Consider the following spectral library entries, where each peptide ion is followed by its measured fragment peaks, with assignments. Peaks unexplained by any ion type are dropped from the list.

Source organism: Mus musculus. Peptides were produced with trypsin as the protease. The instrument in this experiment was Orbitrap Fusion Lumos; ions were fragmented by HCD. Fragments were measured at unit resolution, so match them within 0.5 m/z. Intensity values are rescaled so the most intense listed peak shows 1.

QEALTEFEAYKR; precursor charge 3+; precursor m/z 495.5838
1. 120.2|0.46 <imm F>
2. 175.1|1.00 <y1>
3. 272.2|0.49 <y6 3+ or b5 2+>
4. 303.3|0.23 <y2>
5. 311.2|0.21 <b3-H2O>
6. 407.5|0.42 <y6 2+>
7. 466.3|0.38 <y3>
8. 489.6|0.45 <precursor-H2O 3+>
9. 522.6|0.52 <y8 2+>
10. 537.3|0.75 <y4>
11. 538.4|0.35 <y4 isotope>
12. 654.4|0.28 <b6-H2O>
13. 666.4|0.63 <y5>
14. 667.3|0.33 <y5 isotope>
15. 801.4|0.13 <b7-H2O>
16. 813.4|0.58 <y6>
17. 925.5|0.07 <y7-NH3>
18. 926.5|0.04 <y7-NH3 isotope>
19. 942.5|0.20 <y7>
20. 1043.4|0.15 <y8>
Conf.: almost certain, 99%

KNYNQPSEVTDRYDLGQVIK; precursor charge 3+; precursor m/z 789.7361
1. 129.1|1.00 <y1-H2O>
2. 136.1|0.27 <imm Y>
3. 147.1|0.50 <y1>
4. 242.1|0.20 <y2-H2O>
5. 243.1|0.22 <b2>
6. 260.2|0.35 <y2>
7. 359.3|0.11 <y3>
8. 388.3|0.11 <b3-H2O>
9. 406.2|0.12 <b3>
10. 503.2|0.17 <b4-NH3>
11. 520.3|0.12 <b4>
12. 546.5|0.12 <y9 2+>
13. 631.3|0.18 <b5-NH3>
14. 657.4|0.20 <y6>
15. 783.8|0.98 <precursor-H2O 3+>
16. 856.1|0.29 <b14 2+>
17. 860.6|0.80 <y15 2+>
18. 981.6|0.31 <y17 2+>
19. 1004.9|0.38 <b17 2+>
20. 1054.5|0.36 <b18 2+>
21. 1063.2|0.52 <y18 2+>
22. 1111.1|0.19 <b19 2+ or y19-H2O 2+>
23. 1120.2|0.35 <y19 2+>
24. 1307.7|0.05 <y11>
25. 1432.7|0.04 <b12>
26. 1702.9|0.03 <y15-NH3>
27. 1719.9|0.05 <y15>
Conf.: almost certain, 99%

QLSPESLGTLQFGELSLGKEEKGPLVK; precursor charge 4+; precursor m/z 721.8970
1. 129.1|0.23 <y1-H2O>
2. 214.1|0.27 <a2>
3. 242.2|0.31 <b2>
4. 311.3|0.12 <b3-H2O>
5. 312.2|0.15 <b3-NH3>
6. 329.2|0.14 <b3>
7. 456.4|0.10 <y4>
8. 495.5|0.09 <y5-H2O>
9. 496.3|0.11 <y5-NH3>
10. 513.4|0.22 <y5>
11. 624.3|0.19 <b6-H2O or y6-NH3>
12. 699.6|0.25 <y13 2+>
13. 792.7|0.74 <y15 2+>
14. 866.2|1.00 <y16 2+>
15. 895.5|0.20 <b9-H2O>
16. 896.5|0.25 <b9-NH3>
17. 930.2|0.40 <y17 2+>
18. 986.7|0.24 <y18 2+>
19. 1037.3|0.10 <y19 2+>
20. 1065.8|0.29 <y20 2+>
21. 1084.6|0.19 <y10>
22. 1085.7|0.14 <y10 isotope>
23. 1165.8|0.07 <y22 2+>
24. 1197.7|0.08 <y11>
25. 1284.8|0.10 <y12>
26. 1285.8|0.09 <y12 isotope>
27. 1397.7|0.04 <y13>
28. 1398.9|0.03 <y13 isotope>
29. 1583.9|0.01 <y15>
Conf.: almost certain, 99%

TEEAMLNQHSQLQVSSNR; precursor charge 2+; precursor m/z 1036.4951
1. 175.2|0.14 <y1>
2. 203.0|0.09 <a2>
3. 231.0|0.09 <b2>
4. 360.2|0.12 <b3>
5. 376.2|0.16 <y3>
6. 431.2|0.18 <b4>
7. 463.3|0.32 <y4>
8. 464.3|0.10 <y4 isotope>
9. 562.2|0.24 <b5 or y5>
10. 647.3|0.14 <a6>
11. 690.5|0.22 <y12-H2O 2+ or y6>
12. 821.5|0.14 <y14 2+>
13. 921.6|0.33 <y16 2+>
14. 1018.5|0.54 <y9>
15. 1027.0|1.00 <precursor-H2O 2+>
16. 1155.7|0.34 <y10>
17. 1156.5|0.25 <y10 isotope>
18. 1382.7|0.14 <b12>
19. 1397.7|0.23 <y12>
20. 1398.6|0.16 <y12 isotope>
21. 1510.9|0.05 <y13>
22. 1712.9|0.01 <y15>
Conf.: almost certain, 99%